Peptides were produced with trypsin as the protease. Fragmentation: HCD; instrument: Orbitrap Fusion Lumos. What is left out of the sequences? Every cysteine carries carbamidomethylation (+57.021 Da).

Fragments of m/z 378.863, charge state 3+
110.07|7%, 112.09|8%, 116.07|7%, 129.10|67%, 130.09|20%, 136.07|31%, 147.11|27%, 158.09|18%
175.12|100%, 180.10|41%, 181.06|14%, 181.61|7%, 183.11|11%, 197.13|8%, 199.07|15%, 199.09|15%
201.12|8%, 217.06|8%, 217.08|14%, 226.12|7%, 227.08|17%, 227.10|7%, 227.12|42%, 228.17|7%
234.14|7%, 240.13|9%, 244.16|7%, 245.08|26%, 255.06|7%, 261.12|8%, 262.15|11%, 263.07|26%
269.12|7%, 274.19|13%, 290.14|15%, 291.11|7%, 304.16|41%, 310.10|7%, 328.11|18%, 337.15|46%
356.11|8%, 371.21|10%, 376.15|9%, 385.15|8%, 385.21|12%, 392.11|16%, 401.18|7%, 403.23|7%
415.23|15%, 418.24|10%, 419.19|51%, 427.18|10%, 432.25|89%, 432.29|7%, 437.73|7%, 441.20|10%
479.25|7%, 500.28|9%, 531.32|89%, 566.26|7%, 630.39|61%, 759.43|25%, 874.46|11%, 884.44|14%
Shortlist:
1. LM(+15.99)DEVVKER (confidence 99%)
Molecular formula: C47H83N13O17S
Calculated monoisotopic mass: 1133.5751 Da
Explained intensity: 42%
Bond coverage: 7 of 8
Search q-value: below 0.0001
Order taken from the database: L1-M2
Fragment matches: 112.09 [Imm-R-NH3] | 158.09 [y1-NH3] | 175.12 [y1] | 197.13 [b2-CH4SO] | 261.12 [b2] | 304.16 [y2] | 371.21 [y6-H2O^2] | 376.15 [b3] | 392.11 [internal M(+15.99)DE] | 415.23 [y3-NH3] | 432.25 [y3] | 437.73 [y7^2] | 441.20 [b4-CH4SO] | 531.32 [y4] | 630.39 [y5] | 759.43 [y6] | 874.46 [y7]